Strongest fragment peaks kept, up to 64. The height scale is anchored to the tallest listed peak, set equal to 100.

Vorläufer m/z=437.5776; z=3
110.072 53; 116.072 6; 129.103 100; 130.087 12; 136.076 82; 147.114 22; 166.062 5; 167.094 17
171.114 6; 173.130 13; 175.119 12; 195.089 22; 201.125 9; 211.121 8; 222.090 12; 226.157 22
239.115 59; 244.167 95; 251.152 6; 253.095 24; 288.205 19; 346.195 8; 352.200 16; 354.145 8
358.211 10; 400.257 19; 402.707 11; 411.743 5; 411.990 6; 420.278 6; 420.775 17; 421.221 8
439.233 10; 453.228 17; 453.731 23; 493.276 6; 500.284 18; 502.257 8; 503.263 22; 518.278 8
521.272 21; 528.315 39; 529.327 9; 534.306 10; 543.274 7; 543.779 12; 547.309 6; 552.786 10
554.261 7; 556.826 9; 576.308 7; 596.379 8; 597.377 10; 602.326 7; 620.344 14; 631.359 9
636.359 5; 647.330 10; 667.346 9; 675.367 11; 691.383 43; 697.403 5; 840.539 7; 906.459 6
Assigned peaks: y1 at 147.114 | y2 at 244.167 | y3 at 358.211 | y5 at 528.315 | y6 at 691.383 | y6++ at 346.195 | b5 at 521.272 | b6 at 620.344 | y1-H2O at 129.103 | y1-NH3 at 130.087 | y2-H2O at 226.157 | b5-H2O at 503.263 | a5 at 493.276 | imm. Y at 136.076
Interpretation: KAGYTVYGINPK
Match confidence: 0.99
Formula: C61H95N15O17
Monoisotopic mass: 1309.7030 Da
Share of listed intensity explained: 45%
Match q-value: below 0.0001
From protein: CoA binding domain protein (DEACI_1961, A0A8S0Y2W5)
Precursor neutral mass: 1309.711 Da

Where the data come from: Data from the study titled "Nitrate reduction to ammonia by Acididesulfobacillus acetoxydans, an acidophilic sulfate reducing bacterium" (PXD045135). The sample under study is from Acididesulfobacillus acetoxydans. Sample details: strain: DSM 29876; material: cells; medium: anoxic basal medium with glycerol and yeast extract; time: mid-exponential phase; treatment: nitrate as electron acceptor (20 mM nitrate). The proteins underwent trypsin digestion. Acquisition details: instrument Orbitrap Exploris 480, fragmentation HCD.